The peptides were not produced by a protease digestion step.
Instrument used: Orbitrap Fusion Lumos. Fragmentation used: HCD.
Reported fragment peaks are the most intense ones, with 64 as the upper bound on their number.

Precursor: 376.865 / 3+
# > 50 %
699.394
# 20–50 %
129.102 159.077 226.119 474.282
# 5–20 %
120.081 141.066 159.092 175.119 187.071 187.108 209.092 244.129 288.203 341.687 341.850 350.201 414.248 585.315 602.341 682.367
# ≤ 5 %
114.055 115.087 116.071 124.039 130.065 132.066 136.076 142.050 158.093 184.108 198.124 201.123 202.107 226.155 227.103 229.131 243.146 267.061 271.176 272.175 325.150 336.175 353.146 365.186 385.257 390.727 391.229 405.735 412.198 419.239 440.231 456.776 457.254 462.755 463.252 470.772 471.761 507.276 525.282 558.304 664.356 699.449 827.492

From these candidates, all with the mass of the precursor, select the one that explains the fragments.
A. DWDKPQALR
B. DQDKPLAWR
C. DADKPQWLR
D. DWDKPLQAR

C, peptide DADKPQWLR. Matched fragment ions of the b and y series: 4 for A, 2 for B, 11 for C and 3 for D.

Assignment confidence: firm
Peak assignments:
y1-NH3	158.093
a2	159.077
imm(W)	159.092
y1	175.119
b2	187.071
int(PQ-CO)	198.124
int(PQ)	226.119
int(KP)	226.155
y3-NH3²⁺	229.131
int(DK)	244.129
y2-NH3	271.176
y2	288.203
y5-NH3²⁺	341.687
y5²⁺	350.201
y6-NH3²⁺	405.735
int(PQW)	412.198
y6²⁺	414.248
y3-NH3	457.254
y7-H2O²⁺	462.755
y7-NH3²⁺	463.252
y7²⁺	471.761
y3	474.282
y8²⁺	507.276
int(PQWL)	525.282
y4-NH3	585.315
y4	602.341
y5-NH3	682.367
y5	699.394
y6	827.492